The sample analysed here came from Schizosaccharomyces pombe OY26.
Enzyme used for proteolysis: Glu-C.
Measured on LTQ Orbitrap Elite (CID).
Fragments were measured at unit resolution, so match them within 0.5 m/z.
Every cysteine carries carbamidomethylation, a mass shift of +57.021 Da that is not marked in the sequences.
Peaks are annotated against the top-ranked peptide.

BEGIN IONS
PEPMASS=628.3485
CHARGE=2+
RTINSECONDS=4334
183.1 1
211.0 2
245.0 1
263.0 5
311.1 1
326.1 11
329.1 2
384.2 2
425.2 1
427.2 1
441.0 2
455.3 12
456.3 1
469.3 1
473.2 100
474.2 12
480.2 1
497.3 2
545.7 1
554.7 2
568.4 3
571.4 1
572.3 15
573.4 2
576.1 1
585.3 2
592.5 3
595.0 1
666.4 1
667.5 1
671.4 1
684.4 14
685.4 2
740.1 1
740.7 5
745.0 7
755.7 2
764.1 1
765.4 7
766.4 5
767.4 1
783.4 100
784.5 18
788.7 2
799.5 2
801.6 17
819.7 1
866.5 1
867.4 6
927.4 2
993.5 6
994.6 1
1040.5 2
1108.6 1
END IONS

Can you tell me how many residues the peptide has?
A total of 12 residues.

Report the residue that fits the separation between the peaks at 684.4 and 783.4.
Taking the difference yields 99.0, in agreement with valine (V), residue mass 99.1.

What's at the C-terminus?
E (glutamate).

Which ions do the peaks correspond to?
263.0 y2; 473.2 y4; 572.3 y5; 927.4 y9; 585.3 b6; 684.4 b7; 783.4 b8; 993.5 b10; 1108.6 b11; 497.3 b5-NH3; 568.4 b6-NH3; 765.4 b8-H2O; 455.3 y4-H2O or y9-H2O^2; 474.2 y4 iso1; 573.4 y5 iso1; 685.4 b7 iso1; 784.5 b8 iso1; 994.6 b10 iso1

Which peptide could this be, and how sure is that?
NTIKGAVVPLDE
Match probability: 0.99

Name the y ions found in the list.
y2, y4, y5 and y9.

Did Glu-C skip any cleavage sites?
Missed sites: 0.

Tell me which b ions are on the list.
b6, b7, b8, b10 and b11.

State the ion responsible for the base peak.
m/z 473.2 is identified as y4, representing the last 4 residues (PLDE), charge 1+.